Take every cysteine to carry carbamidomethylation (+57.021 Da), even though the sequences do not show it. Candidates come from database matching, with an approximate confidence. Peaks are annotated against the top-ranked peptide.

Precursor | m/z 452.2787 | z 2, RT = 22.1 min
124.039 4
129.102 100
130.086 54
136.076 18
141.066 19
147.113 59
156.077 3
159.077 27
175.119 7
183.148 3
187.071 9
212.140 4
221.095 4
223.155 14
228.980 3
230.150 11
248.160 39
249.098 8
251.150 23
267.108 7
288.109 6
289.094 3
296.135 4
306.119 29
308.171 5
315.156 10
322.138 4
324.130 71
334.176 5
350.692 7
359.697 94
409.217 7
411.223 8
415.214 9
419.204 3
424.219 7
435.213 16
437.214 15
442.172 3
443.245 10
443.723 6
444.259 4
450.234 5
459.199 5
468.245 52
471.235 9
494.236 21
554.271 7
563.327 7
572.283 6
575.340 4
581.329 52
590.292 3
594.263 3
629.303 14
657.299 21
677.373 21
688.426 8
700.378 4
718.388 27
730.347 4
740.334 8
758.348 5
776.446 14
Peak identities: {"y1 +K": 147.113, "y5": 575.340, "y6 +L": 688.426, "y1-H2O": 129.102, "y1-NH3": 130.086}
Best hit: SKLVSLEK
Reliability: 0.90
PTMs: none
Molecular formula: C40H74N10O13
Mass error: -0.9 ppm
Bonds covered: 3 of 7
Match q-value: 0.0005
Order not fixed by the main ion series: S1-K2, V4-E7

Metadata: Experimental condition: organism: Metallosphaera javensis; material: whole cells; treatment: none (host monoculture). Cleavage enzyme: trypsin. Data were collected with HCD fragmentation on Orbitrap Exploris 480.